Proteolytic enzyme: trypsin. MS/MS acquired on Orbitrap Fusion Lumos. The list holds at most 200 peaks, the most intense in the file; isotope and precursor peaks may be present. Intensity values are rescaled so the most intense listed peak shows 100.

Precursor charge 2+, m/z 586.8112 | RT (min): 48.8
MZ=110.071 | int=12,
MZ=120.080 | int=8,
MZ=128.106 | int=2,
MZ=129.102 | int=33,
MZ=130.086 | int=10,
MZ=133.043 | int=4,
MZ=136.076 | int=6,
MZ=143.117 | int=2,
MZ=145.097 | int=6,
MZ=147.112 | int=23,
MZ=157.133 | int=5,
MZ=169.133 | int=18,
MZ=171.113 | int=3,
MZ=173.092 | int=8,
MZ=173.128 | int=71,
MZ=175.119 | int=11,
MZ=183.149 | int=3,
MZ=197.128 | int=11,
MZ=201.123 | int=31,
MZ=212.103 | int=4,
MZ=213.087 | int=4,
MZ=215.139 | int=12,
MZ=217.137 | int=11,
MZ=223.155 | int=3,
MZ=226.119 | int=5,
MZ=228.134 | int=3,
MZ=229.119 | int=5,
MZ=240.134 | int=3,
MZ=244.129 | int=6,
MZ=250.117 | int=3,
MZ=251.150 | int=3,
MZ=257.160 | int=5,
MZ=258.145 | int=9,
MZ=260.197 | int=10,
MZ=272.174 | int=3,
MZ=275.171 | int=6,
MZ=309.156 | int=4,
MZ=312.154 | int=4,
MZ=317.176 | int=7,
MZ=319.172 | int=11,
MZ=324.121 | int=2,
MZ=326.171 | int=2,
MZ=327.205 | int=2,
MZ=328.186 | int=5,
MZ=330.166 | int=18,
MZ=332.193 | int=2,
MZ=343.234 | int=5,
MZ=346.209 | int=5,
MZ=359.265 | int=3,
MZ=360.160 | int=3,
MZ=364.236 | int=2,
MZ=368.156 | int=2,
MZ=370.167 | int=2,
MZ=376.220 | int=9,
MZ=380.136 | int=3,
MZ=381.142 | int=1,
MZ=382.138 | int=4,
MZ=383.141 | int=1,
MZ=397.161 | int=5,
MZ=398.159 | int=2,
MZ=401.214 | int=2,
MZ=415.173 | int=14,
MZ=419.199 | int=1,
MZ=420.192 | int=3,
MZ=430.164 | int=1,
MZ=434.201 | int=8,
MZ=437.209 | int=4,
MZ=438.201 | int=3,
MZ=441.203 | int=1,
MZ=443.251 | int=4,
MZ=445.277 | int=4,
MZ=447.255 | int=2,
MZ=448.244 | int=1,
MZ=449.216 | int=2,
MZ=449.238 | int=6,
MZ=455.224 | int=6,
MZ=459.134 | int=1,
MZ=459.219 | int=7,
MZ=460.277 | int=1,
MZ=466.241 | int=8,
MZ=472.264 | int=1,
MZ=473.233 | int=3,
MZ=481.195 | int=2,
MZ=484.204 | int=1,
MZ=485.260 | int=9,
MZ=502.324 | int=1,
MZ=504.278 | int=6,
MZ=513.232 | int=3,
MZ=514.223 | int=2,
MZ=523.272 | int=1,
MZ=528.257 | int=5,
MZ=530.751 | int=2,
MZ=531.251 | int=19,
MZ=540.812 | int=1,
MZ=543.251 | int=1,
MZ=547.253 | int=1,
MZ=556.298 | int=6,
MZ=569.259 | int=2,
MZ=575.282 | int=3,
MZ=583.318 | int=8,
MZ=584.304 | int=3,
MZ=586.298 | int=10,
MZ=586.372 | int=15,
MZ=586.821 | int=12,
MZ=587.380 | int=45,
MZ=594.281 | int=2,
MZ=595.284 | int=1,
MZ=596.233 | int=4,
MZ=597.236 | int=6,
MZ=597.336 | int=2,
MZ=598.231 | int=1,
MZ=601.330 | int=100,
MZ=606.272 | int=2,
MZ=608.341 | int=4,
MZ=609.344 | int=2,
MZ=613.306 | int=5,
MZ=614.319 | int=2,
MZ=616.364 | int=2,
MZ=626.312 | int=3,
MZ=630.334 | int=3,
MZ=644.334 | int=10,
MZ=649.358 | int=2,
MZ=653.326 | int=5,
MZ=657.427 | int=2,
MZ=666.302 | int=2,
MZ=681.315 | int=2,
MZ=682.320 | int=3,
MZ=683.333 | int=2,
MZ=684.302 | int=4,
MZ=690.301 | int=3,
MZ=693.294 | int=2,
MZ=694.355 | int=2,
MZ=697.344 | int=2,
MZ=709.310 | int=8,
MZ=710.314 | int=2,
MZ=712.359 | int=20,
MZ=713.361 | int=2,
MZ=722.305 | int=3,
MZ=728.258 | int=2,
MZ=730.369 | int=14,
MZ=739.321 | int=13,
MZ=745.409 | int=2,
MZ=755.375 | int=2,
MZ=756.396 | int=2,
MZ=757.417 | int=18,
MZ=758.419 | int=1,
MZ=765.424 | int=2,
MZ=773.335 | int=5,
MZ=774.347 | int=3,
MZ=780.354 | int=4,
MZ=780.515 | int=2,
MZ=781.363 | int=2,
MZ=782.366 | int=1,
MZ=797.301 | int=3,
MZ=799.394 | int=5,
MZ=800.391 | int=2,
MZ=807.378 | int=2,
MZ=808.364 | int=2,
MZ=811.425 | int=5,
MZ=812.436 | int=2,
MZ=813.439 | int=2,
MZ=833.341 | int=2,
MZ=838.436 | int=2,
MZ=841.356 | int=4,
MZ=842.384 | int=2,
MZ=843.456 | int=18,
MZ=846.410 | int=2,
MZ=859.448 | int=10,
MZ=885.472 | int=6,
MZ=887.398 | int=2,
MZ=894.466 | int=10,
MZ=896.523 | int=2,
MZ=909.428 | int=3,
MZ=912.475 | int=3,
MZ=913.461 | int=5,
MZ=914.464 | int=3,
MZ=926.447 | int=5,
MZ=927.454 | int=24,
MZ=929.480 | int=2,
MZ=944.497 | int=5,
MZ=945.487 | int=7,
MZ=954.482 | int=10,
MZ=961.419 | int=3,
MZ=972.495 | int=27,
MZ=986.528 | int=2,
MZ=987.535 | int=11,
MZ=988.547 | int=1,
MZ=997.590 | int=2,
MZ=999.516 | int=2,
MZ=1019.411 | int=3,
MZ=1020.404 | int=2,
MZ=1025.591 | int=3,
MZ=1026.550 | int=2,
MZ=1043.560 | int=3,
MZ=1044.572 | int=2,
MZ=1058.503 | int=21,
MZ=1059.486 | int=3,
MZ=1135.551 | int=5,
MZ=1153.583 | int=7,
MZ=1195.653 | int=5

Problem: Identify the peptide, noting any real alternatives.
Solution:
1. SIELEPGATQK (confidence 99%)

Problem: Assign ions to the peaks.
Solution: y1-H2O+ 129.102 | y1-NH3+ 130.086 | int AT-CO 145.097 | y1+ 147.112 | int AT 173.092 | a2+ 173.128 | b2+ 201.123 | int PGA 226.119 | y5-NH3++ 244.129 | y2-H2O+ 257.160 | y2-NH3+ 258.145 | y2+ 275.171 | b3-H2O+ 312.154 | b3+ 330.166 | y3+ 376.220 | b4+ 443.251 | y4+ 447.255 | int PGATQ 455.224 | int IELE 485.260 | y5+ 504.278 | y6-H2O+ 583.318 | y6-NH3+ 584.304 | y6+ 601.330 | y7-H2O+ 712.359 | y7-H2O+ iso1 713.361 | y7+ 730.369 | y8+ 843.456 | y9-H2O+ 954.482 | y9+ 972.495
Probably co-isolated: ALKNEIENLK [z=2] - y2+ 260.197 | y5+ 616.364 | y6+ 745.409 | y7+ 859.448 | b8+ 912.475